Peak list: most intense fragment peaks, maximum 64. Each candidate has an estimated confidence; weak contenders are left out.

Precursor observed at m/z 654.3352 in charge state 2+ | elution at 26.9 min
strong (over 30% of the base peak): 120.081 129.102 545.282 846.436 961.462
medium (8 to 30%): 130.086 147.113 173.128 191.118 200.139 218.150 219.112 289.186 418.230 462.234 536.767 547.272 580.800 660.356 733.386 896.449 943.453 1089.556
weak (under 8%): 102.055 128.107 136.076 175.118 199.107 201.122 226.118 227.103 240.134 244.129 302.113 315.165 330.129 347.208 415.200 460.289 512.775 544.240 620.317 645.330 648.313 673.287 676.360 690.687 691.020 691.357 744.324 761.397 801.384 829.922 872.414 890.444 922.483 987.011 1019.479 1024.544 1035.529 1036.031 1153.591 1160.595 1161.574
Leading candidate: FAKDWLEEAAK - confident
Theoretical neutral mass: 1306.6558 Da
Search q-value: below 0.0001
Protein: Ketol-acid reductoisomerase (NADP(+)) (ilvC, B2URB8)
Position in protein: 285-295
Species: Akkermansia muciniphila
Observed mass: 1306.656 Da
Peak assignments:
ion	m/z
y1	147.113
y2	218.150
y3	289.186
y4	418.230
y5	547.272
y6	660.356
y7	846.436
y8	961.462
y9	1089.556
y9++	545.282
y10	1160.595
y10++	580.800
b2	219.112
b3	347.208
b4	462.234
b5	648.313
b6	761.397
b7	890.444
b8	1019.479
y1-H2O	129.102
y1-NH3	130.086
y2-H2O	200.139
y2-NH3	201.122
y8-H2O	943.453
a2	191.118
a5	620.317
precursor-H2O++	645.330
int. KD	244.129
int. DW	302.113
int. AKD	315.165
int. EEA	330.129
int. DWL	415.200
int. DWLE	544.240
immonium E	102.055
immonium F	120.081
Likely also present: VTDDNPEGKYQTLEKYGTDLTAR, 4+, precursor 654.32. Ions: y1 175.118, y4 460.289, y6 676.360, y7 733.386, y8 896.449, y9 1024.544, y10 1153.591

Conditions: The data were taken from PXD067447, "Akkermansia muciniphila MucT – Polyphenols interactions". In terms of species, the sample is from Akkermansia muciniphila ATCC BAA-835. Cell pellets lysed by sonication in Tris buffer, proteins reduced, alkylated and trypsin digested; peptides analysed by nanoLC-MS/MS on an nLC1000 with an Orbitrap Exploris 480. Experimental condition: strain: MucT (ATCC BAA-835); material: cells; medium: basal medium; treatment: vehicle control; time: 21 h. Digest: trypsin. Fragmentation: HCD; instrument: Orbitrap Exploris 480.